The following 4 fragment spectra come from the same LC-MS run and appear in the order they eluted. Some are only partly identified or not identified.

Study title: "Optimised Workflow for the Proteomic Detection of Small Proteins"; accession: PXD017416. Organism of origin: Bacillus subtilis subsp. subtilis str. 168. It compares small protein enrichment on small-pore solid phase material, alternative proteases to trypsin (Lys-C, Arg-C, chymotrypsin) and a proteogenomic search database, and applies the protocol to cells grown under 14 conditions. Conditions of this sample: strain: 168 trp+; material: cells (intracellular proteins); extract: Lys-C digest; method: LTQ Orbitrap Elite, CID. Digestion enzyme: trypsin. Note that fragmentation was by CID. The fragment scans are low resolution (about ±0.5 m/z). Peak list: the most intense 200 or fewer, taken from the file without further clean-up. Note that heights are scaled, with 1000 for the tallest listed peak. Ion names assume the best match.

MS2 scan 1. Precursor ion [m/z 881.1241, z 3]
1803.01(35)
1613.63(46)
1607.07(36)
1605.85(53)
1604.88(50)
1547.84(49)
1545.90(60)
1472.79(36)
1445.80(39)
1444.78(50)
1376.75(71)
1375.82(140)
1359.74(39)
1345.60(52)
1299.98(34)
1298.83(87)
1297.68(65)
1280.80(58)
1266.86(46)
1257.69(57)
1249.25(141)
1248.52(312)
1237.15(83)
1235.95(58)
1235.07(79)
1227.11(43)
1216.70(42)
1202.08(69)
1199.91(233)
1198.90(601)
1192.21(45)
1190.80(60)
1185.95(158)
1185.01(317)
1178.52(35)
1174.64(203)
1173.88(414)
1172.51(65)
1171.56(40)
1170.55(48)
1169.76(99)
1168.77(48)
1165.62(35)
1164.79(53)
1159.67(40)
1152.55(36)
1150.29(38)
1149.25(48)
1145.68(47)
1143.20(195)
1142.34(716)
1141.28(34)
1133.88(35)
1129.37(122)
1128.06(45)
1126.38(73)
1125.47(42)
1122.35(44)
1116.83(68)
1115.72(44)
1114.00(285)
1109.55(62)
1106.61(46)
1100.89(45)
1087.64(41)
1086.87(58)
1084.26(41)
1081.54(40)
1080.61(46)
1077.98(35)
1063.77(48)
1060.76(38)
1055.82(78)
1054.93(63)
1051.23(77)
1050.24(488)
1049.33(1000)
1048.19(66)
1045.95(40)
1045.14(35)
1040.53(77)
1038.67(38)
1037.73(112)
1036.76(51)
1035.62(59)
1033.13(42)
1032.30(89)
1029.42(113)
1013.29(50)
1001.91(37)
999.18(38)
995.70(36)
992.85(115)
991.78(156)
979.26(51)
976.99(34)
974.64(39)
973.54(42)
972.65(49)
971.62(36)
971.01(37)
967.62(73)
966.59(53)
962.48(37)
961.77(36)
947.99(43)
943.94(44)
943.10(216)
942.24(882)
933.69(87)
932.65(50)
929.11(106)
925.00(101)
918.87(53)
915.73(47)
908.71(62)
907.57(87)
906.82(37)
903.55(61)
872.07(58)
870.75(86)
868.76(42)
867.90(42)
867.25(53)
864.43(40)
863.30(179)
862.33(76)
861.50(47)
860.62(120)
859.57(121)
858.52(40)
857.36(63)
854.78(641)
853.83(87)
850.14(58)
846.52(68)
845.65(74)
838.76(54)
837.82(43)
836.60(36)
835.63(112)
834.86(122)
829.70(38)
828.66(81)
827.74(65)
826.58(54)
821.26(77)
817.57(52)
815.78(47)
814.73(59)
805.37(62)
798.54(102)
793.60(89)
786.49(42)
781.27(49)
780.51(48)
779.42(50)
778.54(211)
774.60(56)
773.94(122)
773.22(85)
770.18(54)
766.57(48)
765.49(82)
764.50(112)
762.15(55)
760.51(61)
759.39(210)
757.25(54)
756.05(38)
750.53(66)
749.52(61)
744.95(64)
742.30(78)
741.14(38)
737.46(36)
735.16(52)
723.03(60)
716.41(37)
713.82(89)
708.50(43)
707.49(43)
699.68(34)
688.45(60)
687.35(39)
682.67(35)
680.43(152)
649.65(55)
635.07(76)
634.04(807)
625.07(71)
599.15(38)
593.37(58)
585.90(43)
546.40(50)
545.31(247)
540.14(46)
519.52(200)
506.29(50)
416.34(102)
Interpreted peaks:
416.34  y4
545.31  y5 +E
759.39  y7 +VD
1375.82  y12
1173.88  y21++
1037.73  b8
634.04  b11++ +GGD
713.82  b12++ +C(+57.02)
778.54  b13++ +E
942.24  b16++ +LVD
991.78  b17++ +V
1049.33  b18++ +D
1114.00  b19++ +E
1142.34  b20++ +G
1198.90  b21++ +I
1248.52  b22++ +V
519.52  b8++ or b13+++
834.86  b14++ or y22+++
546.40  y5 isotope
760.51  y7 isotope
1038.67  b8 isotope
1376.75  y12 isotope
Candidate: (+26.02)-LRPFLLRDGGDC(+57.02)ELVDVDEGIVK [likely]
Observed mass: 2640.350 Da

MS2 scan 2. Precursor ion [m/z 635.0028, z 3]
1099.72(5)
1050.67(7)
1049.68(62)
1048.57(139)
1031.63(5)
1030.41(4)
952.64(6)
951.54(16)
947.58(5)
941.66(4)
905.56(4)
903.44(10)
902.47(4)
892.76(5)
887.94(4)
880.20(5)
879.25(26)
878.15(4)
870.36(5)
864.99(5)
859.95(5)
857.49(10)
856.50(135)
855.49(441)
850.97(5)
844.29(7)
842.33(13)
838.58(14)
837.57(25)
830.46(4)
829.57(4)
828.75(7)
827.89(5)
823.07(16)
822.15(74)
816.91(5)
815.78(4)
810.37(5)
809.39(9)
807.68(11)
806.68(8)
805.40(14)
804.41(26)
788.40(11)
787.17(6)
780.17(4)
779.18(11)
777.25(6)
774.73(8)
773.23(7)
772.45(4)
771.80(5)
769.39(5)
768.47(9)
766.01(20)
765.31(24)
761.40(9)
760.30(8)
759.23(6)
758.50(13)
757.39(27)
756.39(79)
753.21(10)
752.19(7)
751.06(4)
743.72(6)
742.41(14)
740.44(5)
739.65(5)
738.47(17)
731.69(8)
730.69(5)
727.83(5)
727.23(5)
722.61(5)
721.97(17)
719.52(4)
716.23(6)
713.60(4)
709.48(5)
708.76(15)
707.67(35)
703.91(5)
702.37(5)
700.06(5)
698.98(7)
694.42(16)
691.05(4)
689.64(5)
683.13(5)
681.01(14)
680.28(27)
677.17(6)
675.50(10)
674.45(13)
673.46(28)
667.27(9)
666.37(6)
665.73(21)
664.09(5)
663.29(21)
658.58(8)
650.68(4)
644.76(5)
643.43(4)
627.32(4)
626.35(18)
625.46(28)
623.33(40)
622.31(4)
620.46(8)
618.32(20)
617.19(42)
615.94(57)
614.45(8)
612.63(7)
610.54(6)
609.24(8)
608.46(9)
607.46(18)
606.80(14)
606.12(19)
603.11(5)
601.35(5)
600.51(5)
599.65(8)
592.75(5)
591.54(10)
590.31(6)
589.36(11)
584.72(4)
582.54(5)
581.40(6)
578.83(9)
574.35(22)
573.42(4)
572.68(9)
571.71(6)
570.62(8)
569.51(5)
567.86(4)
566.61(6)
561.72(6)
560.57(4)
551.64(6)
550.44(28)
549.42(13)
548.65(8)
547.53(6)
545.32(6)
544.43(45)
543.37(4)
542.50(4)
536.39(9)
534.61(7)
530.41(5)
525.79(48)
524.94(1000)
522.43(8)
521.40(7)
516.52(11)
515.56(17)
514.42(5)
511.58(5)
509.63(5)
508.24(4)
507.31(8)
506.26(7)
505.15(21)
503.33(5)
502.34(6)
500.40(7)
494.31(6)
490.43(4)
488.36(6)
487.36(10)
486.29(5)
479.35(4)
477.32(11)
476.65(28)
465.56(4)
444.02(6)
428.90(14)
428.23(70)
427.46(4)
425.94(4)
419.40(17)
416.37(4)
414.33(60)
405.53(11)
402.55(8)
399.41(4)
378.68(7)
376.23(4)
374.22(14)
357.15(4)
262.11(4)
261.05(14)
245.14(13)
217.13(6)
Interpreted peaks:
544.43  y5
673.46  y6 +E
804.41  y7 +M
1048.57  y9 +PF
524.94  y9++
574.35  y10++ +V
756.39  b6
855.49  b7 +V
428.23  b7++
550.44  b9++ +PF
615.94  b10++ +M
680.28  b11++ +E
545.32  y5 isotope
674.45  y6 isotope
757.39  b6 isotope
805.40  y7 isotope
856.50  b7 isotope
1049.68  y9 isotope
Candidate: ELRDQ(+0.98)LVPFMEGLLNK [likely] or ELR(+0.98)DQLVPFMEGLLNK [unlikely]
Positional isomers that this scan does not fully resolve.
Observed mass: 1901.987 Da

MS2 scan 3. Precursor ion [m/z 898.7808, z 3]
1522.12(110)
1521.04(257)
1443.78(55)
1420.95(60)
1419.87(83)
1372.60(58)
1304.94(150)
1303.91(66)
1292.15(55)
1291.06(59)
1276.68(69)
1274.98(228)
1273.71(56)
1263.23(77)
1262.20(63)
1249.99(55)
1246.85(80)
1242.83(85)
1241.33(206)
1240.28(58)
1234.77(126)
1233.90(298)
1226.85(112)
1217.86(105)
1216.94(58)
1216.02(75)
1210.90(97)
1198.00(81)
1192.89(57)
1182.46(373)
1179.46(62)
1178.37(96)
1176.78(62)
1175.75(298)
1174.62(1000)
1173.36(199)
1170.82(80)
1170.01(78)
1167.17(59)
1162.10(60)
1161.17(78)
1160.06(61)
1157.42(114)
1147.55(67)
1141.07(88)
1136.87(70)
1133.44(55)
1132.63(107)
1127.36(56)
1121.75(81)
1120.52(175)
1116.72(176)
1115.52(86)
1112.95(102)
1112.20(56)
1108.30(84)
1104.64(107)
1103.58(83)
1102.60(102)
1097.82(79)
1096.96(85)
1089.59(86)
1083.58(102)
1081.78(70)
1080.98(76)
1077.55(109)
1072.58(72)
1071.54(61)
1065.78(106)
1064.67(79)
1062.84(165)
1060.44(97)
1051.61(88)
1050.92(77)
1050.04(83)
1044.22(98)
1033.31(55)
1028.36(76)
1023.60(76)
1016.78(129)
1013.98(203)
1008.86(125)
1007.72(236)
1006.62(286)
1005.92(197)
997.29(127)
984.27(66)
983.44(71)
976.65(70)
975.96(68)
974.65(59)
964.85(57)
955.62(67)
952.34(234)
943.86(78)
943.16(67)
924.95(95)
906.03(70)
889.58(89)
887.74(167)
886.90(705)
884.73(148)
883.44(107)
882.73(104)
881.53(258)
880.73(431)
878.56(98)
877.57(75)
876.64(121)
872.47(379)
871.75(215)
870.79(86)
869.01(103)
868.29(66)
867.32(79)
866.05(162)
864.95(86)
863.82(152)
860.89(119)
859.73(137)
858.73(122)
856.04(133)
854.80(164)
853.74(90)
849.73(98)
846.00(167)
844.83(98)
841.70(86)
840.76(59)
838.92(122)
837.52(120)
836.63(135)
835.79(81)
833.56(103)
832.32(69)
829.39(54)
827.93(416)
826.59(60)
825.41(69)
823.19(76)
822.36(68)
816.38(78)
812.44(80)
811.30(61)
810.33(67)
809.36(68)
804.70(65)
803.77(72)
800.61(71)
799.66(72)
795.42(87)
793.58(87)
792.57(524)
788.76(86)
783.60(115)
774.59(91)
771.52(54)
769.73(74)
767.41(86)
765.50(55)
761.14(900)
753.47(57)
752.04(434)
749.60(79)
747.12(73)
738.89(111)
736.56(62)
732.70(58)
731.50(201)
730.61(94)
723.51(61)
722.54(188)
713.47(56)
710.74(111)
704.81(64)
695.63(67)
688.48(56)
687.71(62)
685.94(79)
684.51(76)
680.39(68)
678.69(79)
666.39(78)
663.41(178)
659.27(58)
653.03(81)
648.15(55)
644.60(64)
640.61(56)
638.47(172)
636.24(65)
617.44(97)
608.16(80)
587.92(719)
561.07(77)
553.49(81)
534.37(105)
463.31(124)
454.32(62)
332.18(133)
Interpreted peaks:
463.31  y4
534.37  y5 +A
663.41  y6 +E
792.57  y7 +E
1006.62  y9 +DV
1174.62  y11 +PA
587.92  y11++
638.47  y12++ +T
731.50  y14++ +AN(+0.98)
844.83  y16++ +LL
1062.84  y20++
1226.85  y23++ +LNT
684.51  b6
1233.90  b11
1304.94  b12 +A
653.03  b12++
1419.87  b13 +N(+0.98)
710.74  b13++
1521.04  b14 +T
761.14  b14++
952.34  b18++
1016.78  b19++ +E
1116.72  b21++ +EA
1182.46  b22++ +M
1210.90  b23++ +G
553.49  b5-H2O
752.04  b14-H2O++
793.58  y7 isotope
1175.75  y11 isotope
1234.77  b11 isotope
1420.95  b13 isotope
1522.12  b14 isotope
Candidate: ELLNTLADHLLAN(+0.98)TPADVEEAMGQK [probable]
Formula: C115H188N30O42S | Calculated mass: 2693.3218 Da | Explained intensity: 32% | Observed mass: 2693.321 Da

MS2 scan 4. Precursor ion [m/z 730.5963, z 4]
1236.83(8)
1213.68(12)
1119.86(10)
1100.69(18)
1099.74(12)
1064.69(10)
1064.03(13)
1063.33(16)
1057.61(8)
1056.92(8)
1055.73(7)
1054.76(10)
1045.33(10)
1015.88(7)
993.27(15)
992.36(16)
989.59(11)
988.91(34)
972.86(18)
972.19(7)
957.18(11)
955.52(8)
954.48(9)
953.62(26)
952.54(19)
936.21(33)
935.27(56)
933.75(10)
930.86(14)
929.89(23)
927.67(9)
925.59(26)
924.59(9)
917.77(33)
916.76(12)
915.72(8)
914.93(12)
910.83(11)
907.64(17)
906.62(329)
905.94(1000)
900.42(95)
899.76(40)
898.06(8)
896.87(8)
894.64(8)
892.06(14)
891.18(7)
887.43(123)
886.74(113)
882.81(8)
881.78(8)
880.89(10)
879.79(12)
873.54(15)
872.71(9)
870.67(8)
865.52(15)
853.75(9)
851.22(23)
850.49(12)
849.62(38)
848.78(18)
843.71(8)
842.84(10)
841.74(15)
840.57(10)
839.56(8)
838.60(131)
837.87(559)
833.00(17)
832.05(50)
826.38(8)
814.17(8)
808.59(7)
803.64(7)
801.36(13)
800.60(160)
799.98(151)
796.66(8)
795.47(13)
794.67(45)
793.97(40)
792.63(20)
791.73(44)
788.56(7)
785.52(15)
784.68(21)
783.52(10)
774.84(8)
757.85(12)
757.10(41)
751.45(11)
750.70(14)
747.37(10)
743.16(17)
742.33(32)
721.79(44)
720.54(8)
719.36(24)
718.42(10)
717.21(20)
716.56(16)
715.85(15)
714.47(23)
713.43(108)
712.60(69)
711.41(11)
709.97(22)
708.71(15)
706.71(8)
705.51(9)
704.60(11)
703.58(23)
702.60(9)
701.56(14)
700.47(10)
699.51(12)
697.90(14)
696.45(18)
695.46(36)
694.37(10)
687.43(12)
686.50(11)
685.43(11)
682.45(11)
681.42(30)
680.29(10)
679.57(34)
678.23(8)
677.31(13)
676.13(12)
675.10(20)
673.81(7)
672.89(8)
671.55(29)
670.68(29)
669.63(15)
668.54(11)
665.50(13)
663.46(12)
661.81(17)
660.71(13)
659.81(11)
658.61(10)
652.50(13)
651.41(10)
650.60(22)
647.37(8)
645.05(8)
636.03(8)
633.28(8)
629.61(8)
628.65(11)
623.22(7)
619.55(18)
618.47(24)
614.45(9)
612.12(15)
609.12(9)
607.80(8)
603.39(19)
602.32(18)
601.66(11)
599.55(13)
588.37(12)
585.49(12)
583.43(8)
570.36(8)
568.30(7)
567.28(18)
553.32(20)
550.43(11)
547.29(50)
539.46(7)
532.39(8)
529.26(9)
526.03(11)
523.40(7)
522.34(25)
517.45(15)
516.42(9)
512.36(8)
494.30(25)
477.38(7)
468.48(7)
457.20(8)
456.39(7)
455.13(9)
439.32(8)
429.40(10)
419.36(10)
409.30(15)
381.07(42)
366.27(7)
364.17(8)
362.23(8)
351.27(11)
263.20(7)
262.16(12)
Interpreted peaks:
681.42  y6
906.62  y16++
799.98  y21+++
837.87  y22+++ +I
886.74  y23+++ +F
905.94  y24+++ +G
522.34  b5
719.36  b13++
523.40  b5 isotope
682.45  y6 isotope
Candidate: GFGFIEREN(+0.98)GDDVFVHFSAIQSDGFK [likely]
Observed mass: 2918.356 Da